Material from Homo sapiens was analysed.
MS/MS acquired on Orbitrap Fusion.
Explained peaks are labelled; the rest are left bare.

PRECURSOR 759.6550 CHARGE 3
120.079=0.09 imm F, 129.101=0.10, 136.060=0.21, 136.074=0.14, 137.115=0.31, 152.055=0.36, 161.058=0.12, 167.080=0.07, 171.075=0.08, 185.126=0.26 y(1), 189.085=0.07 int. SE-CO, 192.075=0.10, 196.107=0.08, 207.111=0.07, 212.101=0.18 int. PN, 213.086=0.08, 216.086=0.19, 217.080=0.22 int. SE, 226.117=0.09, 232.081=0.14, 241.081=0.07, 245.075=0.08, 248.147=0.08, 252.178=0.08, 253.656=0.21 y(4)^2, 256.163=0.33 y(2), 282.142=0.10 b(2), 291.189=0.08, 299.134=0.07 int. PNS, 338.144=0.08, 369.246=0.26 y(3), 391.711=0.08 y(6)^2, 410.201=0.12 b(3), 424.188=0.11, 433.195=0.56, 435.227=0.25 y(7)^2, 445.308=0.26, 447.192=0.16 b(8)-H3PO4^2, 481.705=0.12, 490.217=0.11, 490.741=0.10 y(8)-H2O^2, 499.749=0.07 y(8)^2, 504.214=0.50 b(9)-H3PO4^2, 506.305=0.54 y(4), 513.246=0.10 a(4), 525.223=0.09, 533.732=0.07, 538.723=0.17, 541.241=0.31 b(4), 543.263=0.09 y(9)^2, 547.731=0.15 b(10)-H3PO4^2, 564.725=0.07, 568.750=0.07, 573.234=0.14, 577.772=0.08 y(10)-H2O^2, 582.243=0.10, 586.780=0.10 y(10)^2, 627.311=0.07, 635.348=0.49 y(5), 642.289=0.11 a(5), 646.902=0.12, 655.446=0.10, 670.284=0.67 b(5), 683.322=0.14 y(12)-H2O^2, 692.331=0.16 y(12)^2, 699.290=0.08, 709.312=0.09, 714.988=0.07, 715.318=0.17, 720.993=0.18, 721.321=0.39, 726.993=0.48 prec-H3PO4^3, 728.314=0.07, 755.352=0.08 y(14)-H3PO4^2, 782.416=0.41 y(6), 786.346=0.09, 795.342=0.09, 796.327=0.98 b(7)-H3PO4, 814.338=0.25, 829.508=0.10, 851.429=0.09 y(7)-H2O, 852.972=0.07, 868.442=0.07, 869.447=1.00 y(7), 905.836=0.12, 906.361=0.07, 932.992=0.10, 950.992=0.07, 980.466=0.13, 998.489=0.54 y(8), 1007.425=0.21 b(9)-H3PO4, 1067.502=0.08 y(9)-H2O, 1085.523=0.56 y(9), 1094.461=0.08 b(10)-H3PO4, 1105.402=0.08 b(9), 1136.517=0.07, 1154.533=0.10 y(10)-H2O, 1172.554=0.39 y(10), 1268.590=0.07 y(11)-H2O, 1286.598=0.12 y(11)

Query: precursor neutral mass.
2275.943 Da. Working: subtract the proton mass 1.00728 from the m/z, then multiply by 3.

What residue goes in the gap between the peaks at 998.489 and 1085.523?
The residue matching the gap of 87.034 is serine (S), residue mass 87.032.

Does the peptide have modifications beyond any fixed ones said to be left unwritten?
Yes. To report: a heavy SILAC label on R1, phosphorylation on S7 and a heavy SILAC label on R19.

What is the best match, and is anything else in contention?
R(+10)DQMEGS(ph)PNSSESFEHIAR(+10), probability 0.99

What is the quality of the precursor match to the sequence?
With a calculated m/z of 759.6550, the error comes to 0.0 ppm.

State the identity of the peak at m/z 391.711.
The peak at m/z 391.711 is assigned to y(6)^2, which represents the last 6 residues (FEHIAR), charge 2+.

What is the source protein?
Protein PRRC2C (PRRC2C, Q9Y520), residues 773 to 791.